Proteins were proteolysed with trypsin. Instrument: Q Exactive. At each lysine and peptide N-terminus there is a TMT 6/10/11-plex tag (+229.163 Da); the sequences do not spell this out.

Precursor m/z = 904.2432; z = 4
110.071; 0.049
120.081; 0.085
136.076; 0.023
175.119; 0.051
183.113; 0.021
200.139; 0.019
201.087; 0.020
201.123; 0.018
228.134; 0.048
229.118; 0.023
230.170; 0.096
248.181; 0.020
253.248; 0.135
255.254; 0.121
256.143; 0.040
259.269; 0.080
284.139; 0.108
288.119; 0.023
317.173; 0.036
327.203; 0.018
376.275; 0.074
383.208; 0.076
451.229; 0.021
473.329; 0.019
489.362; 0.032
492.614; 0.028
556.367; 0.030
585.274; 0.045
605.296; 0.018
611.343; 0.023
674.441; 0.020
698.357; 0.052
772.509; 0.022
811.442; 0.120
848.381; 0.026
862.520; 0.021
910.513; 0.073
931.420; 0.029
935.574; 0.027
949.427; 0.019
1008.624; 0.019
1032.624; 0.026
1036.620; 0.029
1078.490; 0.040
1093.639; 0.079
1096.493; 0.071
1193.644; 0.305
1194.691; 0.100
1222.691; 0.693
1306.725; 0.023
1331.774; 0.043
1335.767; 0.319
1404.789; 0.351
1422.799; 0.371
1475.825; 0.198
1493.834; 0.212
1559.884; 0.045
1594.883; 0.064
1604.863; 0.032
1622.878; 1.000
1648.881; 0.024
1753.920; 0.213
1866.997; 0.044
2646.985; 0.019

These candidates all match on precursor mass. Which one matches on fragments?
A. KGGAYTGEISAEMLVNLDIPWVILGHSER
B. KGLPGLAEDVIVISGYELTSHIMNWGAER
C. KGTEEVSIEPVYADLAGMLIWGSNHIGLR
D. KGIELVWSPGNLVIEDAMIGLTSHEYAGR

A, which is KGGAYTGEISAEMLVNLDIPWVILGHSER.

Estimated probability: 0.99
Fragment assignments:
H immonium 110.071
Y immonium 136.076
y1 175.119
int. IS-H2O 183.113
int. NL-CO 200.139
int. AE 201.087
int. IS 201.123
int. NL 228.134
int. LD 229.118
intact tag 230.170
y5-H2O^2 284.139
int. TGE 288.119
int. LVN 327.203
int. PWV 383.208
y5 585.274
y6 698.357
b4 772.509
y7 811.442
y8 910.513
b5 935.574
a6 1008.624
b6 1036.620
b7 1093.639
y10 1193.644
a8 1194.691
b8 1222.691
y11 1306.725
b9 1335.767
b10-H2O 1404.789
b10 1422.799
b11-H2O 1475.825
b11 1493.834
a12 1594.883
b12-H2O 1604.863
b12 1622.878
y14 1648.881
b13 1753.920
b14 1866.997